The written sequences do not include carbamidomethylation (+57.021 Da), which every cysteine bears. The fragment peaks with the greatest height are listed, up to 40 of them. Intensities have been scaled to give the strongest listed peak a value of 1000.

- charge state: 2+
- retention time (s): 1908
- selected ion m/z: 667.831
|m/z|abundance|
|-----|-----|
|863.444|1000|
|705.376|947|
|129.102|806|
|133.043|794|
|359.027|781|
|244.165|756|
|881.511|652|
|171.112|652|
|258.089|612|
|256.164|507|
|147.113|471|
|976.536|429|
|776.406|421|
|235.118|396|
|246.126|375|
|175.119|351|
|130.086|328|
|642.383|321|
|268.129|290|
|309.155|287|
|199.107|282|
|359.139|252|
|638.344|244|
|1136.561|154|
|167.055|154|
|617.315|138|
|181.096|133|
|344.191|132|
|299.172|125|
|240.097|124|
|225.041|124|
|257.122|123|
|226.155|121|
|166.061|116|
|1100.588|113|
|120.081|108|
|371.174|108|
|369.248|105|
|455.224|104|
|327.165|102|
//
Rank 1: TPCLSAPSSSTVK
Confidence: secure, 99%
Modified residues: only the fixed ones | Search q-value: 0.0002 | Residues whose order the peaks leave open: P7-V12
Peak identities: 129.10 = y1-18, 130.09 = y1-17, 133.04 = imm. C(cam), 147.11 = y1, 171.11 = a2, 181.10 = b2-18, 199.11 = b2, 344.19 = y7-18^2+, 359.14 = b3, 371.17 = int(PCL), 617.32 = y12^2+, 705.38 = y7, 776.41 = y8, 863.44 = y9, 976.54 = y10, 1136.56 = y11
Likely also present: PTQQPAAPTSLPK [z=2] - 244.17 = y2, 327.17 = b3, 455.22 = b4, 642.38 = y6, 881.51 = y9

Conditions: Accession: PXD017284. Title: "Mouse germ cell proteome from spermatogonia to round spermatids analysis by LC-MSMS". Species: Mus musculus. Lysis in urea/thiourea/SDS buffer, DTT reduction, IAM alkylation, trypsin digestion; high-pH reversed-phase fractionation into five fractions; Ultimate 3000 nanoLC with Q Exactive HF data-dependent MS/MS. Conditions of this sample: material: male germ cells; fraction: fraction 3. Cleaved with trypsin. Note that the data were acquired on Q Exactive HF with HCD fragmentation.